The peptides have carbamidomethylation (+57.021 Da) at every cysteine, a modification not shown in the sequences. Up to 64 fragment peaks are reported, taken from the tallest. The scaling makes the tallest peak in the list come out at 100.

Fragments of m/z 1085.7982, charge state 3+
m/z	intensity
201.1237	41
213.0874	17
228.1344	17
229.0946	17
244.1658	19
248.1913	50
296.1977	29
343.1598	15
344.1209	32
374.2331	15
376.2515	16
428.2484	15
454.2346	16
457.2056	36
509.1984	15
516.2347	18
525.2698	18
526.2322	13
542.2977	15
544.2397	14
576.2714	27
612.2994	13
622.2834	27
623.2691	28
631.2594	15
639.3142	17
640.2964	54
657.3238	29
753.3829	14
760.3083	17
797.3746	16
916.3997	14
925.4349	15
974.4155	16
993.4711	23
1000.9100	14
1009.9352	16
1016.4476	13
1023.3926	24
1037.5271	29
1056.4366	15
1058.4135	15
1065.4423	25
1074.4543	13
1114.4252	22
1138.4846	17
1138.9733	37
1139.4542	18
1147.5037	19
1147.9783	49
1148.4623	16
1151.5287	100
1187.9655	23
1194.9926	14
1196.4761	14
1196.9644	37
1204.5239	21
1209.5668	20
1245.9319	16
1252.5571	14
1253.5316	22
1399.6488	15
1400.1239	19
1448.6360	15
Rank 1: DPFPDVVHLEEQDS[Phospho]GGSNTPEQDDLSEGR[Label:13C(6)]
Confidence: 0.35
Alternative assignments: DPFPDVVHLEEQDSGGS[Phospho]NTPEQDDLSEGR[Label:13C(6)] (prob. 0.25); DPFPDVVHLEEQDSGGSNT[Phospho]PEQDDLSEGR[Label:13C(6)] (prob. 0.15); anything else (prob. 0.25)
The peaks do not settle the modification site.
Observed mass: 3254.373 Da
Annotated peaks for the first candidate:
454.2346  y4
797.3746  y7
925.4349  y8
1151.5287  y10
576.2714  y10(2+)
1252.5571  y11
1448.6360  y26(2+)
213.0874  b2
457.2056  b4
1399.6488  y26-H3PO4(2+)

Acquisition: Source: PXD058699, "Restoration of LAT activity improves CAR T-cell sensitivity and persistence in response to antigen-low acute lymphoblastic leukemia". Derived from Homo sapiens. Sample conditions: strain: Jurkat (CD22BBz CAR clone) co-incubated with NALM6; material: cells; time: 15 min co-incubation; extract: phosphopeptides (TiO2 and Fe-NTA enrichment); fraction: high pH fraction 6. Digestion enzyme: trypsin. Which instrument and fragmentation? Q Exactive HF-X and HCD.